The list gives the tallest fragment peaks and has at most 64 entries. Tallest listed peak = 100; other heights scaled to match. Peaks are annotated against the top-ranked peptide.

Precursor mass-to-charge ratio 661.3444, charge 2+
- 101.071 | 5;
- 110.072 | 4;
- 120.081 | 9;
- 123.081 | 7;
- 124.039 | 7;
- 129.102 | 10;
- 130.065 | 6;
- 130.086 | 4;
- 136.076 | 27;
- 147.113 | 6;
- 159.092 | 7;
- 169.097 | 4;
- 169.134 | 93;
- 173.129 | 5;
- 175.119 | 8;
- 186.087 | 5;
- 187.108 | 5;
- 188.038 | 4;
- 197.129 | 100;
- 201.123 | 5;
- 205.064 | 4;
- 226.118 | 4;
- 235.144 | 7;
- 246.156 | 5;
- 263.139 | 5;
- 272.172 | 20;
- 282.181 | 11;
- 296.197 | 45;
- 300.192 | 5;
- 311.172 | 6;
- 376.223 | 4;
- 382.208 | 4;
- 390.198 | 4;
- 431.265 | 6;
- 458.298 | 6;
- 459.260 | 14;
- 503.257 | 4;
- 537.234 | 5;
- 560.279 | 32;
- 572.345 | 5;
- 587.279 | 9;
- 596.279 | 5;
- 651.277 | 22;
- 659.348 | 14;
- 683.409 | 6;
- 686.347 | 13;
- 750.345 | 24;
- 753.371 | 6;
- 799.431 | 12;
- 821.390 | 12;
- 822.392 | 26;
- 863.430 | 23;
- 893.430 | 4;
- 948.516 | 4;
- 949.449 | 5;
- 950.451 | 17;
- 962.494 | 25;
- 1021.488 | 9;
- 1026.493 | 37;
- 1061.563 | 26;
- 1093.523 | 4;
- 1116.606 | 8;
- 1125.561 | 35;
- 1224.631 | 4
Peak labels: 147.113 [y(1) +K], 390.198 [y(3) +NE], 537.234 [y(4) +M(ox)], 651.277 [y(5) +N], 750.345 [y(6) +V], 863.430 [y(7) +L], 1026.493 [y(8) +Y], 1125.561 [y(9) +V], 1224.631 [y(10) +V], 197.129 [b(2) +PV], 296.197 [b(3) +V], 459.260 [b(4) +Y], 572.345 [b(5) +L], 129.102 [y(1)-H2O], 130.086 [y(1)-NH3], 587.279 [y(5)-CH4SO], 686.347 [y(6)-CH4SO], 799.431 [y(7)-CH4SO], 962.494 [y(8)-CH4SO], 1061.563 [y(9)-CH4SO], 169.134 [a(2)], 431.265 [a(4)], 235.144 [int(VY-CO)], 263.139 [int(VY)], 376.223 [int(VYL)], 136.076 [immonium Y]
Candidates:
  PVVYLVNM(ox)NEK, high, 99%
Modified residues: oxidation on M8; Calculated monoisotopic mass: 1320.6748 Da; Precursor neutral mass: 1320.674 Da

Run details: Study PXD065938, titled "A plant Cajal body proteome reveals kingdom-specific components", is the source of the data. Sample origin: Nicotiana benthamiana. Conditions of this sample: material: leaf; extract: streptavidin-enriched biotinylated proteins; treatment: biotin labelling; method: Q Exactive HF, top7; pooled peak list. Protease: trypsin. Fragment m/z values are singly charged equivalents where a charge could be assigned, and as recorded otherwise.